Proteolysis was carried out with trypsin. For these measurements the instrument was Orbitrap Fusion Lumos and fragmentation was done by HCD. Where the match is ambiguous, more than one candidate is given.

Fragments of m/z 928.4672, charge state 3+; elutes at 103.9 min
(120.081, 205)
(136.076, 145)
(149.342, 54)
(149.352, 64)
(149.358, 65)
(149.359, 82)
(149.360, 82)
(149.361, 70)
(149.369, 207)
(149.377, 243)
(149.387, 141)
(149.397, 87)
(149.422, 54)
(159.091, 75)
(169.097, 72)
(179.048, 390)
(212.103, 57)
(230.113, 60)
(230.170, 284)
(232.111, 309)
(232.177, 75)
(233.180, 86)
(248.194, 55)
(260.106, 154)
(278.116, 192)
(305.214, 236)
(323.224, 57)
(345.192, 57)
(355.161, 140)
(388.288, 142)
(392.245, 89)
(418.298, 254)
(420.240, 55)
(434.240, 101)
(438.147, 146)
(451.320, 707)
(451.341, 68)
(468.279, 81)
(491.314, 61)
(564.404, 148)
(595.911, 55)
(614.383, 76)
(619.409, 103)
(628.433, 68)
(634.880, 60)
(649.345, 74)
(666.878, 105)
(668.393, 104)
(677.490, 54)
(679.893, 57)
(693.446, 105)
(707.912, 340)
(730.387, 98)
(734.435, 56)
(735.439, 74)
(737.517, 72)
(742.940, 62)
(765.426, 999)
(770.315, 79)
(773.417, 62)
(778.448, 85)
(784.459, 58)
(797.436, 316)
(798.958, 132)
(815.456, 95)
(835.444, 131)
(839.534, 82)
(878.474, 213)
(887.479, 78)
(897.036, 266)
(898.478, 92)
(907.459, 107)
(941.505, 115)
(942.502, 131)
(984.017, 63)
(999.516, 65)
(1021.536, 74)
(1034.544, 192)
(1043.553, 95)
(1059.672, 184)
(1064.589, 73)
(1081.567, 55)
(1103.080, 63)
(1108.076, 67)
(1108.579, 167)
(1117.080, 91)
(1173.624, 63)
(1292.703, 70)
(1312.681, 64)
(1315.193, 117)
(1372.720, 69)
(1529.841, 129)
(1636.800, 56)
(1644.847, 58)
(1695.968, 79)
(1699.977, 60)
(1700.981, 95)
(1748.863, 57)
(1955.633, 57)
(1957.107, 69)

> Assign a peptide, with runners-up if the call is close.
(tmtpro)-SVSEQFK(tmtpro)DPEQTTFIC(cam)VC(cam)
Confidence: 99%

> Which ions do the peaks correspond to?
179.048  y1
278.116  y2
438.147  y3
392.245  b1
491.314  b2
835.444  b5
707.912  b7^2+
1529.841  b8
765.426  b8^2+
878.474  b10^2+
942.502  b11^2+
1043.553  b13^2+
1117.080  b14^2+
1173.624  b15^2+
260.106  y2-H2O
984.017  b12-H2O^2+
1034.544  b13-H2O^2+
1108.076  b14-H2O^2+
1108.579  b14-NH3^2+
355.161  int(PEQ)
120.081  immonium F
305.214  cleaved tag

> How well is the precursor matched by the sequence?
Computed m/z 928.4674, giving -0.2 ppm error.

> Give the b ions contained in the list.
b1, b2, b5, b7, b8, b10, b11, b13, b14 and b15.

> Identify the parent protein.
ATPase GET3 (GET3, O43681), residues 231 to 248.

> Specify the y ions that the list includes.
y1, y2 and y3.